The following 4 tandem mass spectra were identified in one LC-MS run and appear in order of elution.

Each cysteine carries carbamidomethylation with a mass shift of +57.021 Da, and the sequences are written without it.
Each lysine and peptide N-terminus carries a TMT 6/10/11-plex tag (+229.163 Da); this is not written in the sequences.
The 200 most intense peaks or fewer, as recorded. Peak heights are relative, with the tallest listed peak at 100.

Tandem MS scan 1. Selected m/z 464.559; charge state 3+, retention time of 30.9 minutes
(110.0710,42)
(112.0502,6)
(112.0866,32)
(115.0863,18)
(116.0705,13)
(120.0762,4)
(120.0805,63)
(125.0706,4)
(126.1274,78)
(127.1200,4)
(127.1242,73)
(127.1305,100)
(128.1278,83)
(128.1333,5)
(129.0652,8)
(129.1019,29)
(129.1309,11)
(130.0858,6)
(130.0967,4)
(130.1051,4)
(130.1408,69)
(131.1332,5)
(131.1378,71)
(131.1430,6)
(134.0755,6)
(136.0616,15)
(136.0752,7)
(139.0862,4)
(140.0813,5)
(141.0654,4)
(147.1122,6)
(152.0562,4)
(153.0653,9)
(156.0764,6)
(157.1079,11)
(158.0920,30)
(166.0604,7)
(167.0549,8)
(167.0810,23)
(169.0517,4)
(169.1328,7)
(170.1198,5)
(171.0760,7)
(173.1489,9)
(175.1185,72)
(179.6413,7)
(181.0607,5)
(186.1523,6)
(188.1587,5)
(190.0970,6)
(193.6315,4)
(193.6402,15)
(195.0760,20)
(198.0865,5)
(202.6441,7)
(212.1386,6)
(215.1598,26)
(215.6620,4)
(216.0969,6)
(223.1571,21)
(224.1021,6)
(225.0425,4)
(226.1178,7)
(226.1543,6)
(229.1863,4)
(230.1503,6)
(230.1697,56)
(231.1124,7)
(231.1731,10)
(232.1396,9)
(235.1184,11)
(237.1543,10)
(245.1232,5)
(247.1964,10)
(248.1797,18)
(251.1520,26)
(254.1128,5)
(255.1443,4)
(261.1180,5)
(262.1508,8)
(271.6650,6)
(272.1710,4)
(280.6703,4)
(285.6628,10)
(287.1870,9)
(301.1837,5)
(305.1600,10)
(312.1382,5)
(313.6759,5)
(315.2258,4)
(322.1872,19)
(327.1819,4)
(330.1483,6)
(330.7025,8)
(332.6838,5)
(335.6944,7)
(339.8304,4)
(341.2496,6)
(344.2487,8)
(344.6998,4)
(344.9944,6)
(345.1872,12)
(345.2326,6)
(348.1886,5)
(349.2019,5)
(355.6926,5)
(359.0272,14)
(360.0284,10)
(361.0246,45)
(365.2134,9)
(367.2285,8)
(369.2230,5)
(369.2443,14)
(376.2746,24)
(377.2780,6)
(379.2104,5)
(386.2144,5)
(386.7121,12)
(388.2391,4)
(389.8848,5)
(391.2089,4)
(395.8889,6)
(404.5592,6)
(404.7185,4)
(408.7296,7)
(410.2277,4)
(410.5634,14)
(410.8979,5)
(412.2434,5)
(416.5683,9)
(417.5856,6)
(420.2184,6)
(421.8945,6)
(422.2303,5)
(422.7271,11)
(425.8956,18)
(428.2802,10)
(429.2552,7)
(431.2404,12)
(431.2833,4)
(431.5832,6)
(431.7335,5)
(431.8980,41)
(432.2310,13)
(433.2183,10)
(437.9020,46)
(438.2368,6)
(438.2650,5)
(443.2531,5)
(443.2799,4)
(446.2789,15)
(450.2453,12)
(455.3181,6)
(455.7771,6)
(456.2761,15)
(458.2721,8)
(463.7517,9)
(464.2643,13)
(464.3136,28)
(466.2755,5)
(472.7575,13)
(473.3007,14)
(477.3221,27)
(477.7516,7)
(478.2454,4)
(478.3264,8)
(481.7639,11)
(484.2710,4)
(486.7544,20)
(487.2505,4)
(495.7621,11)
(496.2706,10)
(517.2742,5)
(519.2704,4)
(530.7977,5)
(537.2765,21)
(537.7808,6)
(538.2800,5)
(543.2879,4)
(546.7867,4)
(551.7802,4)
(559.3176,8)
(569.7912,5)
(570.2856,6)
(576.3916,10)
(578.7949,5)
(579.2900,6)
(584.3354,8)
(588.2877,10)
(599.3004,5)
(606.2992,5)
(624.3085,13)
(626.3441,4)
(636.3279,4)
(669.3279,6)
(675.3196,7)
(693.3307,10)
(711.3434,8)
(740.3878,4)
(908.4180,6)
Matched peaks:
  175.1185 y1
  322.1872 y2
  450.2453 y3
  537.2765 y4
  624.3085 y5
  193.6402 b1 2+
  473.3007 b2
  237.1543 b2 2+
  301.1837 b3 2+
  157.1079 y1-H2O
  158.0920 y1-NH3
  305.1600 y2-NH3
  432.2310 y3-H2O
  433.2183 y3-NH3
  519.2704 y4-H2O
  606.2992 y5-H2O
  693.3307 y6-H3PO4
  908.4180 y8-H3PO4
  456.2761 b2-NH3
  584.3354 b3-NH3
  335.6944 b4-H3PO4 2+
  379.2104 b5-H3PO4 2+
  422.7271 b6-H3PO4 2+
  486.7544 b7-H3PO4 2+
  431.8980 precursor-H3PO4 3+
  112.0866 immonium R-NH3
  120.0805 immonium F
  230.1697 intact tag
  126.1274 tag reporter
  127.1200 tag reporter
  127.1242 tag reporter
  127.1305 tag reporter
  128.1278 tag reporter
  128.1333 tag reporter
  129.1309 tag reporter
  130.1408 tag reporter
  131.1332 tag reporter
  131.1378 tag reporter
  131.1430 tag reporter
  231.1731 intact tag isotope
  538.2800 y4 isotope
First choice: RSQS(ph)SSQFR - firm

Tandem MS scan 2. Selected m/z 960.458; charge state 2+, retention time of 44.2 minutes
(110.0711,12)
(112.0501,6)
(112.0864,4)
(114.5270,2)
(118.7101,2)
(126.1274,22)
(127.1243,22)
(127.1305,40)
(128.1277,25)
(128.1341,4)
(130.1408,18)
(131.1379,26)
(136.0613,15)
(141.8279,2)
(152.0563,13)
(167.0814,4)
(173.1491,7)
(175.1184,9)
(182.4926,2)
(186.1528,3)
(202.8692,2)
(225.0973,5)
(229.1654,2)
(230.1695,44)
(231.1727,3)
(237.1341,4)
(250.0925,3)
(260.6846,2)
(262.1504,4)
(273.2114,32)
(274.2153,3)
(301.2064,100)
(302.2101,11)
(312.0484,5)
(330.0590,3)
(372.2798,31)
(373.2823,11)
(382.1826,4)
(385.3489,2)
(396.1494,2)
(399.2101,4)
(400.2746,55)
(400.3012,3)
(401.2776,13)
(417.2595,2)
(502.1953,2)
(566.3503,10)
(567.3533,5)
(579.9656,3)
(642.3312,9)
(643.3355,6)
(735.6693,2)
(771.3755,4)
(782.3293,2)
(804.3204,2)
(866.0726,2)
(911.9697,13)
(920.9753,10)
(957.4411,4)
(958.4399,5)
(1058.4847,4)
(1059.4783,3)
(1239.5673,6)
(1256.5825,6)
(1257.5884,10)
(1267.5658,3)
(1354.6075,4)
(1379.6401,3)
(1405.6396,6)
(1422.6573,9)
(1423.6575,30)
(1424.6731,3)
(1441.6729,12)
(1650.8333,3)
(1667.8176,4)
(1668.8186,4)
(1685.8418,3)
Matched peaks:
  175.1184 y1
  262.1504 y2
  399.2101 y3
  642.3312 y6
  771.3755 y7
  957.4411 y9
  1058.4847 y10
  1256.5825 y12
  301.2064 b1
  400.2746 b2
  382.1826 y3-NH3
  1239.5673 y12-NH3
  566.3503 b4-H3PO4
  273.2114 a1
  372.2798 a2
  225.0973 HS internal
  237.1341 VH internal
  110.0711 immonium H
  112.0864 immonium R-NH3
  230.1695 intact tag
  126.1274 tag reporter
  127.1243 tag reporter
  127.1305 tag reporter
  128.1277 tag reporter
  128.1341 tag reporter
  130.1408 tag reporter
  131.1379 tag reporter
  231.1727 intact tag isotope
  274.2153 a1 isotope
  302.2101 b1 isotope
  373.2823 a2 isotope
  401.2776 b2 isotope
  567.3533 b4-H3PO4 isotope
  643.3355 y6 isotope
  958.4399 y9 isotope
First choice: AVPS(ph)PTTGEEGSVHSR - firm

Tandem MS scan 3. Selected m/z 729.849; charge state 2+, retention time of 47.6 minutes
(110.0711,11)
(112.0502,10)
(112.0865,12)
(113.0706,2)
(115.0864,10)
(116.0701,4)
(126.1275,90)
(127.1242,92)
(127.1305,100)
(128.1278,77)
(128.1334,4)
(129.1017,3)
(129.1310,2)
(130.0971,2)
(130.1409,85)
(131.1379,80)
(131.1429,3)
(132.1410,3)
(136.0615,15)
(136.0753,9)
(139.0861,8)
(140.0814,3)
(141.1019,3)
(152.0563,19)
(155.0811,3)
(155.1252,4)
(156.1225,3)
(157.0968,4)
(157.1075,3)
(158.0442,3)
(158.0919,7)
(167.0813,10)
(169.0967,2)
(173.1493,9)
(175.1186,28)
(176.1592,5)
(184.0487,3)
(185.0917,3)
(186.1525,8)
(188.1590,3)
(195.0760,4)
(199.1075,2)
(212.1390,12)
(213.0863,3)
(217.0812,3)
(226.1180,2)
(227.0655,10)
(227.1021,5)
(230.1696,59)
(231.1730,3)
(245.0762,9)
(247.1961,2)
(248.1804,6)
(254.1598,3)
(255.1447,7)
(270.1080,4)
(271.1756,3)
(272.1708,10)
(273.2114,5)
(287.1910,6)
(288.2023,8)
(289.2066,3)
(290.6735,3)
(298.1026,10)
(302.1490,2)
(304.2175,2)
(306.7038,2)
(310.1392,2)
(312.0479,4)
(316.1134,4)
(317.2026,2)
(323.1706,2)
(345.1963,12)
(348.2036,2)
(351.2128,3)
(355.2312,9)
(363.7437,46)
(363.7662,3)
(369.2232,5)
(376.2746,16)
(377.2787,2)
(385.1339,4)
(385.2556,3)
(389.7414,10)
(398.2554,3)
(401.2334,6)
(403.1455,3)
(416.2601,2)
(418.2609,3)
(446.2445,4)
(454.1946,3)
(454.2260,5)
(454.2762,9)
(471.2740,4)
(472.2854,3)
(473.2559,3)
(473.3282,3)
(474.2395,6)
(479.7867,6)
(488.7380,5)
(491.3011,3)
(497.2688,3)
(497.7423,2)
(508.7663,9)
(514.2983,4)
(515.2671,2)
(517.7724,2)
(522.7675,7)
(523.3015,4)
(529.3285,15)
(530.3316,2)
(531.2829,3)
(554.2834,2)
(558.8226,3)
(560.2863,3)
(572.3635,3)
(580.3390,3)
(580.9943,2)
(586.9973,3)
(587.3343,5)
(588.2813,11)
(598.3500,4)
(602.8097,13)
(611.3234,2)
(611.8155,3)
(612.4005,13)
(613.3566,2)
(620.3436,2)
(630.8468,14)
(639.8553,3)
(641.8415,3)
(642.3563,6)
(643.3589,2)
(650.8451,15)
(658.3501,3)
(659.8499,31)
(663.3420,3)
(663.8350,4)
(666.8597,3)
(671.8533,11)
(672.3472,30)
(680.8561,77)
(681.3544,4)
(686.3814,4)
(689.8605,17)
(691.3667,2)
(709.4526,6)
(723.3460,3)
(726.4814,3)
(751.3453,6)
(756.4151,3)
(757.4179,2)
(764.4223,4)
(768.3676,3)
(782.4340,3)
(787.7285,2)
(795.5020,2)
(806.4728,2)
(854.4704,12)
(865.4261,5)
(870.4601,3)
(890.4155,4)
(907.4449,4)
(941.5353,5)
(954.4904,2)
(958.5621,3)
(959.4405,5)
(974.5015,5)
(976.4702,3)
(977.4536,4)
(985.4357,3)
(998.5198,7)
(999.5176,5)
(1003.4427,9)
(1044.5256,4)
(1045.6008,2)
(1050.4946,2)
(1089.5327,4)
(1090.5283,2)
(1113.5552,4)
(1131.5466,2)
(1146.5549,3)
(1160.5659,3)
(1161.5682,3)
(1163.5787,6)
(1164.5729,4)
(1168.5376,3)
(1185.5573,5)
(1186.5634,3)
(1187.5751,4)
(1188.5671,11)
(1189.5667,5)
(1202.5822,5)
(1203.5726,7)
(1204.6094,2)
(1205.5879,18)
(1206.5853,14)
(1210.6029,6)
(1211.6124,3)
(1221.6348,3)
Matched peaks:
  175.1186 y1
  272.1708 y2
  385.2556 y3
  345.1963 b1
  474.2395 b2
  588.2813 b3
  751.3453 b4
  907.4449 b5
  454.2260 b5 2+
  157.1075 y1-H2O
  158.0919 y1-NH3
  254.1598 y2-H2O
  255.1447 y2-NH3
  454.2762 y4-H3PO4
  508.7663 y8-H3PO4 2+
  890.4155 b5-NH3
  976.4702 b6-H3PO4
  488.7380 b6-H3PO4 2+
  317.2026 a1
  446.2445 a2
  560.2863 a3
  723.3460 a4
  680.8561 precursor-H3PO4 2+
  112.0865 immonium R-NH3
  136.0753 immonium Y
  230.1696 intact tag
  126.1275 tag reporter
  127.1242 tag reporter
  127.1305 tag reporter
  128.1278 tag reporter
  128.1334 tag reporter
  129.1310 tag reporter
  130.1409 tag reporter
  131.1379 tag reporter
  131.1429 tag reporter
  132.1410 tag reporter isotope
  231.1730 intact tag isotope
  681.3544 precursor-H3PO4 2+ isotope
First choice: DENYRS(ph)LPR - firm

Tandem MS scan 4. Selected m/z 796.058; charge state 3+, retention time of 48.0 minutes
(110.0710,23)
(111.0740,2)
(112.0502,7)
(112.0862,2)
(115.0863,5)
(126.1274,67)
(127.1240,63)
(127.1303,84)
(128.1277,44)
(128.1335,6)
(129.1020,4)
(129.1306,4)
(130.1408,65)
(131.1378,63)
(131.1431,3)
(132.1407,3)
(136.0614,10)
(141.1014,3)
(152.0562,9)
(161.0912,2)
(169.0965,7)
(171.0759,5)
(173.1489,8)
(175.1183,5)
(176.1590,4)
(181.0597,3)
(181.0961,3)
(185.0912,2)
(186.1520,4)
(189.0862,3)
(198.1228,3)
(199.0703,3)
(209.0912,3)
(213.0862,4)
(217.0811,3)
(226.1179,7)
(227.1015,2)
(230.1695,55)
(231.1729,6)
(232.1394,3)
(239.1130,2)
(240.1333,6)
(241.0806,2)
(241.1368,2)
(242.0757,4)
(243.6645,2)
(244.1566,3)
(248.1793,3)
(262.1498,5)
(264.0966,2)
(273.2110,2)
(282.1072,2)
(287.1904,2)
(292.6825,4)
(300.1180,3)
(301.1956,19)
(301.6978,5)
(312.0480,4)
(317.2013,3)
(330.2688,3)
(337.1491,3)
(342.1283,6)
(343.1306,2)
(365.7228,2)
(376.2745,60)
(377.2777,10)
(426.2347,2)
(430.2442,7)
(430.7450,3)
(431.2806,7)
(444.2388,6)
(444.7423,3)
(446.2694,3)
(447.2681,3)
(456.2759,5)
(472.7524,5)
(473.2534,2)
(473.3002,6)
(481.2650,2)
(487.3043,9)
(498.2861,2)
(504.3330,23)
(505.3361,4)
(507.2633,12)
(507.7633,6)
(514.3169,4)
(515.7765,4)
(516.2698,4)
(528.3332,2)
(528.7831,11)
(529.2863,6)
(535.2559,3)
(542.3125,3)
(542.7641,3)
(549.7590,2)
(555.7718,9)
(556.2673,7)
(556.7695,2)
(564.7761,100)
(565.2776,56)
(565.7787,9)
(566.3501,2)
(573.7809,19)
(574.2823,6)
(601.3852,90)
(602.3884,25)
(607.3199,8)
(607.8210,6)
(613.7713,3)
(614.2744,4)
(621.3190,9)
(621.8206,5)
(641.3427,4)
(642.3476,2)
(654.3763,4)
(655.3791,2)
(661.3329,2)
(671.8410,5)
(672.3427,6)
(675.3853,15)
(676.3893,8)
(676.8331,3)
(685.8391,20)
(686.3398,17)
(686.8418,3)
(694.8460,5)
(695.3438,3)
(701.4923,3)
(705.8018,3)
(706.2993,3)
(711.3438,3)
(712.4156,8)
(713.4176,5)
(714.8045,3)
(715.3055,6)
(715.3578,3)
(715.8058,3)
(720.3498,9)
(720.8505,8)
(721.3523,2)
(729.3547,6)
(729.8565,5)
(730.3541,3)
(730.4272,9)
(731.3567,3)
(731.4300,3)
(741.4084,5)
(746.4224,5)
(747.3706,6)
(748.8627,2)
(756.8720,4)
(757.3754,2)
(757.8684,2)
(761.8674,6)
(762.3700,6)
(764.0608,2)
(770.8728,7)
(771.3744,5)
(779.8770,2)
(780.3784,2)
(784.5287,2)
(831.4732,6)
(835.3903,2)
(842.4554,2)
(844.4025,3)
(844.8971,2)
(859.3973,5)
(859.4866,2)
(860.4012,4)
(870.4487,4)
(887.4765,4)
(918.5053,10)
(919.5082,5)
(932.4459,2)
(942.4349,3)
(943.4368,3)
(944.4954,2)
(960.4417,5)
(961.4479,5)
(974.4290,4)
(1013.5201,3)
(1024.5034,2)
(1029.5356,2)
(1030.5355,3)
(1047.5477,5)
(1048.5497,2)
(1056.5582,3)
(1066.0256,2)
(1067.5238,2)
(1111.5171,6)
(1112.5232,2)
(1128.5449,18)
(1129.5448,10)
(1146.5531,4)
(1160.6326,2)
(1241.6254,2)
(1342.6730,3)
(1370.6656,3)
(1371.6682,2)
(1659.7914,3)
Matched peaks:
  376.2745 y1
  504.3330 y2
  601.3852 y3
  301.1956 y3 2+
  730.4272 y4
  831.4732 y5
  918.5053 y6
  1047.5477 y7
  1160.6326 y8
  317.2013 b1
  473.3002 b2
  887.4765 b6
  444.2388 b6 2+
  944.4954 b7
  472.7524 b7 2+
  487.3043 y2-NH3
  244.1566 y2-NH3 2+
  292.6825 y3-NH3 2+
  712.4156 y4-H2O
  1029.5356 y7-H2O
  456.2759 b2-NH3
  654.3763 b4-NH3
  741.4084 b5-NH3
  870.4487 b6-NH3
  1013.5201 b8-H3PO4
  507.2633 b8-H3PO4 2+
  1128.5449 b9-H3PO4
  564.7761 b9-H3PO4 2+
  1241.6254 b10-H3PO4
  621.3190 b10-H3PO4 2+
  1370.6656 b11-H3PO4
  685.8391 b11-H3PO4 2+
  729.3547 b12-H3PO4 2+
  779.8770 b13-H3PO4 2+
  844.4025 b14-H3PO4 2+
  859.4866 a6
  161.0912 TS-CO internal
  171.0759 TS-H2O internal
  189.0862 TS internal
  198.1228 PQ-CO internal
  199.0703 SE-H2O internal
  209.0912 EP-H2O internal
  217.0811 SE internal
  226.1179 PQ internal
  227.1015 EP internal
  112.0862 immonium R-NH3
  230.1695 intact tag
  126.1274 tag reporter
  127.1240 tag reporter
  127.1303 tag reporter
  128.1277 tag reporter
  128.1335 tag reporter
  129.1306 tag reporter
  130.1408 tag reporter
  131.1378 tag reporter
  131.1431 tag reporter
  132.1407 tag reporter isotope
  231.1729 intact tag isotope
  301.6978 y3 2+ isotope
  377.2777 y1 isotope
  444.7423 b6 2+ isotope
  473.2534 b7 2+ isotope
  505.3361 y2 isotope
  507.7633 b8-H3PO4 2+ isotope
  565.2776 b9-H3PO4 2+ isotope
  565.7787 b9-H3PO4 2+ 2nd isotope
  602.3884 y3 isotope
  621.8206 b10-H3PO4 2+ isotope
  655.3791 b4-NH3 isotope
  686.3398 b11-H3PO4 2+ isotope
  686.8418 b11-H3PO4 2+ 2nd isotope
  713.4176 y4-H2O isotope
  729.8565 b12-H3PO4 2+ isotope
  730.3541 b12-H3PO4 2+ 2nd isotope
  731.4300 y4 isotope
  780.3784 b13-H3PO4 2+ isotope
  844.8971 b14-H3PO4 2+ isotope
  919.5082 y6 isotope
  1030.5355 y7-H2O isotope
  1048.5497 y7 isotope
  1129.5448 b9-H3PO4 isotope
  1371.6682 b11-H3PO4 isotope
First choice: SRPTSEGS(ph)DIESTEPQK - firm

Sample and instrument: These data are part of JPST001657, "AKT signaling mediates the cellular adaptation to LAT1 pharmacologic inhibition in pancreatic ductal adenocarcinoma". Material from Homo sapiens was analysed. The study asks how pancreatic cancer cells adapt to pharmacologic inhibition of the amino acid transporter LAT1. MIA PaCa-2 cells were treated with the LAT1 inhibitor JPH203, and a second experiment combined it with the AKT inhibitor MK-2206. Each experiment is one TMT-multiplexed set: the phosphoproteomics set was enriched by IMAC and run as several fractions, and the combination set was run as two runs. Digestion: trypsin. The data come from Q Exactive.